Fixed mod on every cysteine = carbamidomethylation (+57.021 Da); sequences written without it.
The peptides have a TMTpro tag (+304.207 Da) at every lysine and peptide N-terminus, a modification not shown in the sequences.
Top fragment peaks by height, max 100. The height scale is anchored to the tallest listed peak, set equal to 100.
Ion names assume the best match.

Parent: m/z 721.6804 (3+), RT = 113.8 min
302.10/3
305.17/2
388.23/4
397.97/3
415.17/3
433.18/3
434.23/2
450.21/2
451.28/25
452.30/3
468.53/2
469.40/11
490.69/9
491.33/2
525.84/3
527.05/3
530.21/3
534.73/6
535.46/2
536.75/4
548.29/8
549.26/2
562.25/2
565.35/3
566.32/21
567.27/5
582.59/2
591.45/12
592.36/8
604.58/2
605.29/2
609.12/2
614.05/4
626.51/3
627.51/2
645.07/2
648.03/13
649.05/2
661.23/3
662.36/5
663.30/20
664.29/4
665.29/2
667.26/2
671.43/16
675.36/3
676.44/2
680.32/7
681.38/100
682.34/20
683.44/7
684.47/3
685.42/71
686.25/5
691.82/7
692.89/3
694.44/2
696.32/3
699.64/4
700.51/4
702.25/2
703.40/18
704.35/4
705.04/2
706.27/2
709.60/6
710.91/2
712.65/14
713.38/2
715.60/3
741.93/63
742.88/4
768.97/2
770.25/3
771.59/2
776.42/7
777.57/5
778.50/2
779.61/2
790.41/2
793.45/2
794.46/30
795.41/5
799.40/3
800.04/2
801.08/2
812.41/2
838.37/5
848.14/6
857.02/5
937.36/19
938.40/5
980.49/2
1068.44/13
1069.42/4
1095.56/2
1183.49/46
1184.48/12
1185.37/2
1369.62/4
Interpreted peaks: 681.38 y3, 685.42 b8(2+), 741.93 b9(2+), 1183.49 b7, 794.46 y4, 451.28 y1, 566.32 y2, 663.30 y8(2+) or y3-H2O, 682.34 y3+i, 937.36 b5, 1068.44 b6, 1184.48 b7+i, 469.40 b5(2+), 490.69 y5(2+), 534.73 b6(2+), 795.41 y4+i, 938.40 b5+i, 838.37 b4, 567.27 y2+i, 1069.42 b6+i, 1369.62 b8, 452.30 y1+i, 799.40 b10(2+), 1095.56 y6, 980.49 y5
Sequence: ECEDVMDWIN(+0.98)DK (secure, 98%)
Mods: deamidation on N10
Elemental formula: C80[13C]14H145N17[15N]4O32S2
Precursor mass error: +1.7 ppm
Intensity explained: 63%
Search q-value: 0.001
Measured neutral mass: 2162.019 Da
Order not shown by the fragments: E1-D4

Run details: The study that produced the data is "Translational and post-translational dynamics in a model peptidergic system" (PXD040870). In terms of species, the sample is from Rattus norvegicus. Conditions of this sample: strain: Sprague Dawley; material: supraoptic nucleus (neuronal cell bodies); group: treatments mixed within TMT plex: control and 48 h water deprivation; fraction: 12. Proteins were subjected to digestion with trypsin. Spectra were acquired by CID fragmentation; the instrument was Orbitrap Fusion Lumos. The fragment scans are low resolution (about ±0.5 m/z).